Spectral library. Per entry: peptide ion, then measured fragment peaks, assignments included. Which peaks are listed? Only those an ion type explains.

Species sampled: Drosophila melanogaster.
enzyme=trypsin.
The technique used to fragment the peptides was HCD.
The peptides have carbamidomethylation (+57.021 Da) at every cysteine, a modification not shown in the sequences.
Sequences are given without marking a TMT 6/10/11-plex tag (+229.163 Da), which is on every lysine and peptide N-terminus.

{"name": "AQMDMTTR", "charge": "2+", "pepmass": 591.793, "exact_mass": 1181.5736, "peak_list": [[675.333,100,"b(4)"],[230.170,87,"intact tag"],[175.119,63,"y(1)"],[508.255,52,"y(4)"],[429.266,44,"b(2)"],[301.207,34,"b(1)"],[158.093,33,"y(1)-NH3"],[273.212,30,"a(1)"],[375.133,18,"internal QMD"],[259.140,17,"y(2)-NH3"],[560.306,15,"b(3)"],[104.053,14,"immonium M"],[112.087,12,"immonium R-NH3"],[247.075,12,"internal MD"],[532.312,10,"a(3)"],[806.375,10,"b(5)"],[203.103,10,"internal TT"],[185.092,9,"internal TT-H2O"],[360.187,9,"y(3)-NH3"],[101.071,8,"immonium Q"],[330.112,7,"internal DMT-H2O"],[754.322,7,"y(6)"],[377.214,6,"y(3)"],[401.271,6,"a(2)"],[882.378,6,"y(7)"],[378.115,5,"internal MDM"],[606.257,5,"y(5)-NH3"],[348.122,5,"internal DMT"]]}
Confidence: very high

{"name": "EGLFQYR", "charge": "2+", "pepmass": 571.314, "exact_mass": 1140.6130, "peak_list": [[529.318,100,"b(3)"],[120.081,95,"immonium F"],[136.076,58,"immonium Y"],[175.119,57,"y(1)"],[416.234,45,"b(2)"],[230.170,41,"intact tag"],[501.324,41,"a(3)"],[158.093,33,"y(1)-NH3"],[676.387,29,"b(4)"],[276.134,24,"internal FQ"],[359.213,19,"b(1)"],[321.156,19,"y(2)-NH3"],[648.391,19,"a(4)"],[331.217,16,"a(1)"],[783.415,16,"y(6)"],[338.182,14,"y(2)"],[101.071,11,"immonium Q"],[112.087,10,"immonium R-NH3"],[804.446,9,"b(5)"],[466.240,8,"y(3)"],[776.451,6,"a(5)"],[292.129,6,"internal QY"],[726.392,5,"y(5)"],[449.214,4,"y(3)-NH3"],[261.159,4,"internal LF"],[318.181,4,"internal GLF"]]}
Confidence: very high

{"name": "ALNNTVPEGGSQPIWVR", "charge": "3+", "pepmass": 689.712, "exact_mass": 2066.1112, "peak_list": [[1226.638,100,"y(11) isotope"],[528.336,95,"b(3)"],[175.119,92,"y(1)"],[642.379,85,"b(4)"],[1225.635,84,"y(11)"],[230.171,81,"intact tag"],[743.427,74,"b(5)"],[301.208,60,"b(1)"],[999.540,52,"y(9)"],[414.292,50,"b(2)"],[199.108,50,"internal PE-CO"],[725.416,43,"b(5)-H2O"],[670.404,38,"y(5)"],[715.432,35,"a(5)"],[227.103,31,"internal PE"],[1129.585,28,"y(10) isotope"],[1128.581,26,"y(10)"],[198.088,21,"internal NT-H2O"],[842.496,20,"b(6)"],[211.145,17,"internal PI"],[158.093,16,"y(1)-NH3"],[614.385,16,"a(4)"],[159.092,16,"immonium W"],[273.213,15,"a(1)"],[183.149,14,"internal PI-CO"],[814.502,13,"a(6)"],[391.225,12,"y(6)-NH3^2"],[556.238,12,"internal PEGGSQ"],[798.467,11,"y(6)"],[443.242,11,"y(3)-NH3"],[781.441,11,"y(6)-NH3"],[460.268,11,"y(3)"],[284.125,10,"internal PEG"],[216.099,10,"internal NT"]]}
Confidence: very high

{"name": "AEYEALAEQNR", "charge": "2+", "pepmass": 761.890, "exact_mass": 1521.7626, "peak_list": [[230.170,100,"intact tag"],[793.394,70,"b(5)"],[722.356,62,"b(4)"],[175.119,54,"y(1)"],[301.207,38,"b(1)"],[430.251,32,"b(2)"],[272.136,25,"y(2)-NH3"],[102.056,23,"immonium E"],[273.212,23,"a(1)"],[136.076,22,"immonium Y"],[402.255,18,"a(2)"],[906.479,16,"b(6)"],[765.397,15,"a(5)"],[364.151,13,"internal YEA"],[801.420,13,"y(7)"],[593.315,13,"b(3)"],[112.087,12,"immonium R-NH3"],[404.145,10,"internal EYE-H2O"],[422.157,10,"internal EYE"],[977.512,10,"b(7)"],[329.146,10,"internal AEQ"],[784.401,10,"y(7)-NH3"]]}
Confidence: very high

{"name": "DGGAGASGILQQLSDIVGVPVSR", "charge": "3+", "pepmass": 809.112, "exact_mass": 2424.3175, "peak_list": [[802.391,100,"b(8)"],[915.476,78,"b(9)"],[458.273,74,"y(4)"],[1028.569,67,"b(10)"],[230.171,41,"intact tag"],[614.363,35,"y(6)"],[175.119,33,"y(1)"],[197.129,31,"internal VP"],[887.482,29,"a(9)"],[169.134,29,"internal VP-CO"],[713.432,28,"y(7)"],[242.150,25,"internal LQ"],[1156.617,19,"b(11)"],[826.516,19,"y(8)"],[658.335,18,"b(6)"],[441.247,17,"y(4)-NH3"],[1141.663,17,"y(11)"],[745.369,16,"b(7)"],[587.299,14,"b(5)"],[941.543,11,"y(9)"],[257.125,11,"internal QQ"],[214.155,10,"internal LQ-CO"],[530.279,10,"b(4)"],[370.210,10,"internal LQQ"],[229.119,10,"internal DI"],[201.124,9,"internal LS"],[143.118,9,"internal GI-CO"],[171.113,8,"internal GI"],[262.152,8,"y(2)"],[187.108,8,"internal VS"]]}
Confidence: very high